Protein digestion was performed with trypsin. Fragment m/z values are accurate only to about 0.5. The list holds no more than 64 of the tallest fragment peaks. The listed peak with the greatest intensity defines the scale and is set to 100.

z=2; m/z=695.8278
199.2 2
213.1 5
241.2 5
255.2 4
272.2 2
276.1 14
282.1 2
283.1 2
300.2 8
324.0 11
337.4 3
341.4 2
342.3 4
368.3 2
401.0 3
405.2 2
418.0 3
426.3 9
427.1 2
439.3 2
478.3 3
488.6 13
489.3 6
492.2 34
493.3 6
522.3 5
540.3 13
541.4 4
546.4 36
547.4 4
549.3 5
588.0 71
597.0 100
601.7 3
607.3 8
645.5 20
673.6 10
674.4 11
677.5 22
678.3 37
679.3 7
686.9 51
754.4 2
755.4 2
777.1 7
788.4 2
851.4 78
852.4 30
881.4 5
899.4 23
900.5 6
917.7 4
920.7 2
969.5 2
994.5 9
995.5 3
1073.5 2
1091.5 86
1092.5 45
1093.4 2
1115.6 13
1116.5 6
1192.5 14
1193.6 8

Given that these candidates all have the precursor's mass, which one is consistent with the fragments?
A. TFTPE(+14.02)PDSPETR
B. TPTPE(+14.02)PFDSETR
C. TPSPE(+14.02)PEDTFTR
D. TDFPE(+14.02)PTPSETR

TPTPE(+14.02)PFDSETR, candidate B.

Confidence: 90%
Marked peaks: [(199.2, "b2"), (272.2, "a3"), (276.1, "y2"), (282.1, "b3-18"), (300.2, "b3"), (405.2, "y3"), (426.3, "y7^2+"), (492.2, "y4"), (493.3, "y4 13C"), (522.3, "b5-18"), (540.3, "b5"), (541.4, "b5 13C"), (546.4, "y9^2+"), (588.0, "y10-18^2+"), (597.0, "y10^2+"), (607.3, "y5"), (645.5, "y11^2+"), (686.9, "precursor-18^2+"), (754.4, "y6"), (851.4, "y7"), (852.4, "y7 13C"), (881.4, "b8-18"), (899.4, "b8"), (900.5, "b8 13C"), (994.5, "y8"), (995.5, "y8 13C"), (1073.5, "y9-18"), (1091.5, "y9"), (1092.5, "y9 13C"), (1115.6, "b10"), (1116.5, "b10 13C"), (1192.5, "y10"), (1193.6, "y10 13C")]